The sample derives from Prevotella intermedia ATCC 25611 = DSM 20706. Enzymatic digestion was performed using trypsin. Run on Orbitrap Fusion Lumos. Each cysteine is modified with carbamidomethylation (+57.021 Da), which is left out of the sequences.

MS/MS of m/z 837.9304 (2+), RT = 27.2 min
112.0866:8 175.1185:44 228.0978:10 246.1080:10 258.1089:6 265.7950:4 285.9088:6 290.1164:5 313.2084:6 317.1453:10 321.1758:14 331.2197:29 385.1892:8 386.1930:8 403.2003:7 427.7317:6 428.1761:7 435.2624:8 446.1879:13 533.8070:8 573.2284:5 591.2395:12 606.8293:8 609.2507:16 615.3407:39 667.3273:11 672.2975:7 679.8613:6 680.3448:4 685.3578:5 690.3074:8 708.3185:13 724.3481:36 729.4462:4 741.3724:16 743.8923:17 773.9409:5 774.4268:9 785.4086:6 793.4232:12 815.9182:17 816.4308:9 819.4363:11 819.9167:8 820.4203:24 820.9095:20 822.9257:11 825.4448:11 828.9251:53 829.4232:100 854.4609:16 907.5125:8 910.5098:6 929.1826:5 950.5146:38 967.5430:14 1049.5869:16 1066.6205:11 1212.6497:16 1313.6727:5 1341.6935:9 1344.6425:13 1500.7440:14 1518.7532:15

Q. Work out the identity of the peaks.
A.
mz,ion
175.12,y(1)
331.22,y(2)
741.37,y(6)
854.46,y(7)
427.73,y(7) 2+
967.54,y(8)
1066.62,y(9)
533.81,y(9) 2+
615.34,y(10) 2+
679.86,y(11) 2+
743.89,y(13) 2+
246.11,b(3)
317.15,b(4)
446.19,b(5)
609.25,b(6)
708.32,b(7)
1344.64,b(13)
1500.74,b(14)
313.21,y(2)-H2O
667.33,y(5)-NH3
724.35,y(6)-NH3
950.51,y(8)-NH3
1049.59,y(9)-NH3
1212.65,y(10)-NH3
606.83,y(10)-NH3 2+
1341.69,y(11)-NH3
785.41,y(14)-H2O 2+
228.10,b(3)-H2O
428.18,b(5)-H2O
591.24,b(6)-H2O
690.31,b(7)-H2O
828.93,prec-H2O 2+
829.42,prec-NH3 2+
258.11,internal GAE
112.09,imm(R-NH3)

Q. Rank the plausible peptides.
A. STGAEYVILGHSERR
Est. probability: 99%

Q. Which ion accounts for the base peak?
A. The m/z 829.4232 peak is prec-NH3 2+, meaning the whole peptide after loss of ammonia.

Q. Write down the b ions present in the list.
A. b3, b4, b5, b6, b7, b13 and b14.